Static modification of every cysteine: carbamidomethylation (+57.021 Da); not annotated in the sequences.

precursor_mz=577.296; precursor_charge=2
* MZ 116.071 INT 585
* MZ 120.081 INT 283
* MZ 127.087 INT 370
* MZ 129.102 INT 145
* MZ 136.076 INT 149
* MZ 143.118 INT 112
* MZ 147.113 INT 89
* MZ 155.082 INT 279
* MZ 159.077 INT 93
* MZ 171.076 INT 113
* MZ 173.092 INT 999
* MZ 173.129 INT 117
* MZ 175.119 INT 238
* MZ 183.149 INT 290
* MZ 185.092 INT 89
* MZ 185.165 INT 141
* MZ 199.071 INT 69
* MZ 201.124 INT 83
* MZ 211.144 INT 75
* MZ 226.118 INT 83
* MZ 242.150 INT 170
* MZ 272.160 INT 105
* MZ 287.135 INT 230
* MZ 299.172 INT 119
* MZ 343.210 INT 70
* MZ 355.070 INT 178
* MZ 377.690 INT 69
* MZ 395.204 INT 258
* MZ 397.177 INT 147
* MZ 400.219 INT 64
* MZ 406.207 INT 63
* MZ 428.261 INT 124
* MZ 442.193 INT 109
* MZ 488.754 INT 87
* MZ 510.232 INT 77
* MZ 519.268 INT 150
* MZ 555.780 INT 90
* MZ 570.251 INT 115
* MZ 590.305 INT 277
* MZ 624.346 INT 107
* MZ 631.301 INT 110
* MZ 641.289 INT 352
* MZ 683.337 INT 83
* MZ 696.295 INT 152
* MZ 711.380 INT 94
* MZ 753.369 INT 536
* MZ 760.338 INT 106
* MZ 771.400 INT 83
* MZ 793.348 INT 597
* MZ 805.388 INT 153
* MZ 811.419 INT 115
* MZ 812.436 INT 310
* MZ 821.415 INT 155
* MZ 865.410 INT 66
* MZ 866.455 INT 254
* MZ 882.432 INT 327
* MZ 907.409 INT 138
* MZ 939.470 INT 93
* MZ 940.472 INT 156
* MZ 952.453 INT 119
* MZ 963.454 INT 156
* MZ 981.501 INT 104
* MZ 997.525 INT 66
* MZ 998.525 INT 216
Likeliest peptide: APGSAEQLQVGP
Conf.: 99%
PTMs: none | Elemental formula: C49H80N14O18 | Calculated mass: 1152.5775 Da | Backbone bonds with an ion: 6 of 11 | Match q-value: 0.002 | Protein match: Cartilage intermediate layer protein 2 (CILP2, Q8IUL8) | Location: 649-660 | Taxon: Homo sapiens | Observed mass: 1152.577 Da
Peak labels:
116.071 → y1
155.082 → y2-H2O
173.092 → y2
226.118 → b3
272.160 → y3
400.219 → y4
442.193 → internal PGSAE
570.251 → internal PGSAEQ
641.289 → b7
865.410 → b9-NH3
882.432 → b9
981.501 → b10

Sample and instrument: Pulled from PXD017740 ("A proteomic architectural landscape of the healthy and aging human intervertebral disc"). The sample was taken from Homo sapiens. Spatial proteomics of human lumbar intervertebral discs from a young and an aged cadaver, sampling 11 locations (outer and inner annulus fibrosus, nucleus pulposus and transition zone) across three disc levels to build a reference proteome and describe age-related changes. The sample: material: intervertebral disc; extract: 4M guanidine hydrochloride extract, tryptic peptides; fraction: high pH reversed-phase fraction 2. Enzymatic digestion was performed using trypsin. The instrument in this experiment was Orbitrap Fusion Lumos; ions were fragmented by HCD.